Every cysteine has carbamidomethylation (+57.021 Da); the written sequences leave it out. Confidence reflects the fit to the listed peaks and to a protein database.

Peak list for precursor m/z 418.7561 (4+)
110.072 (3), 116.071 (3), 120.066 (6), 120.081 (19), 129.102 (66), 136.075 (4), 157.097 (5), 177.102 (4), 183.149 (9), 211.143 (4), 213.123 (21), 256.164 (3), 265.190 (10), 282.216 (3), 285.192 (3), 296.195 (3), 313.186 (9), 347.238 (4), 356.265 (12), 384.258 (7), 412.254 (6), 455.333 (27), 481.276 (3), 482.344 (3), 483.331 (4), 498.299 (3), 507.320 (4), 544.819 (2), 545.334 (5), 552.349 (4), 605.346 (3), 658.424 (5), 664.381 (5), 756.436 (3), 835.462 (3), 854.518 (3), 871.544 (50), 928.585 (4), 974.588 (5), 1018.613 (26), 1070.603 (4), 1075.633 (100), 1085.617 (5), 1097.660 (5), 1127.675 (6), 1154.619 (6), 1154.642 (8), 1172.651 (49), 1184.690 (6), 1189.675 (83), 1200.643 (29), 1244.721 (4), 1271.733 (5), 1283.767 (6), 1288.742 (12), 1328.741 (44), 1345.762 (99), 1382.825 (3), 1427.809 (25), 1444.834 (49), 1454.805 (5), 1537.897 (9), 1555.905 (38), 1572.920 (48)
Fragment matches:
120.066  y1
545.334  y5
658.424  y6
871.544  y8
1018.613  y9
1075.633  y10
1189.675  y11
1288.742  y12
1345.762  y13
1444.834  y14
1572.920  y15
384.258  b4
483.331  b5
1127.675  b11
1184.690  b12
854.518  y8-17
1172.651  y11-17
1271.733  y12-17
1328.741  y13-17
664.381  y13-18(2+)
1427.809  y14-17
1555.905  y15-17
211.143  b2-17
356.265  a4
455.333  a5
129.102  internal-VG-28
157.097  internal-VG
256.164  internal-VGV
285.192  internal-KVG
120.081  imm(F)
Possible sequences:
#1 VKVGVNGFGRIGRLVT (very high)
Modified residues: none; Mass error: +0.5 ppm; Matched intensity: 80%; Cleavages seen: 12 of 15; Measured neutral mass: 1670.995 Da; Stretches of unproven order: G9-R10, R13-V15

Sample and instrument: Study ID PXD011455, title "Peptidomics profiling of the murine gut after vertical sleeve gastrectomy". Species sampled: Mus musculus. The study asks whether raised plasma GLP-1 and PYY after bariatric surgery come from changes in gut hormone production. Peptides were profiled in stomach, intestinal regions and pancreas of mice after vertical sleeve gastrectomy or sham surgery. Recorded for this sample: extract: 80% acetonitrile supernatant, HLB solid phase extraction, reduced and alkylated peptides. A protease was not used on the sample before the peptides were measured. Analysis was carried out on Q Exactive.